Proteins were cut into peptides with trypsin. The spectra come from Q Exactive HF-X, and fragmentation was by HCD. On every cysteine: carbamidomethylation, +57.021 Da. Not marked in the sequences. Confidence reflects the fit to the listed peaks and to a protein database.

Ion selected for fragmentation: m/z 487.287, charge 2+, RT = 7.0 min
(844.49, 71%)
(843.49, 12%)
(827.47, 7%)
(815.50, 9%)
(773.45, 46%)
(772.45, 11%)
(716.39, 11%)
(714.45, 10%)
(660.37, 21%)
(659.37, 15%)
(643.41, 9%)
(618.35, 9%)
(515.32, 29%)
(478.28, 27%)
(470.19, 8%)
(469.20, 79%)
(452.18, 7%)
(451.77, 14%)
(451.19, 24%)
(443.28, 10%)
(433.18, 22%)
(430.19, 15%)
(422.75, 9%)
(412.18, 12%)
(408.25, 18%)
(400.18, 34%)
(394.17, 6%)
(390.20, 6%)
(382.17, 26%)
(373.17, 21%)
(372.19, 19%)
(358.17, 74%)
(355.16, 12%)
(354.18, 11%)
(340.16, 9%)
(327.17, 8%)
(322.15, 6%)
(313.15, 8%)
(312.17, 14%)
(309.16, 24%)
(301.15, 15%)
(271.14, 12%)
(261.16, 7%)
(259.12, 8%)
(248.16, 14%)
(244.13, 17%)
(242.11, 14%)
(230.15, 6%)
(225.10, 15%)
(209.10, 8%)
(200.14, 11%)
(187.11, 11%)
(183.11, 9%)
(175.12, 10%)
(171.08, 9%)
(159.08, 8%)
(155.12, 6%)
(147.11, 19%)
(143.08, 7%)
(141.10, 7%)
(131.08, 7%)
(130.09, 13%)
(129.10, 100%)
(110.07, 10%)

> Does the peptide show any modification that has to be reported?
No modification to report.

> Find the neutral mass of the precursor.
It comes to 972.559 Da, via (m/z − 1.00728) × 2.

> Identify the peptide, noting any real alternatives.
ASTAKPAVTK (99%)

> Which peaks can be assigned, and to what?
y1-H2O (129.10); y5 (515.32); precursor-H2O++ (478.28); y1 (147.11); y8++ (408.25); b3-H2O (242.11); y9++ (451.77); y2 (248.16); y1-NH3 (130.09); y7 (714.45); y6 (643.41); y8 (815.50); b4-H2O (313.15); b2 (159.08); b9 (827.47); a2 (131.08); y2-H2O (230.15)

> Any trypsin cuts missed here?
None present.

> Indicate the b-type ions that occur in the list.
b2 and b9.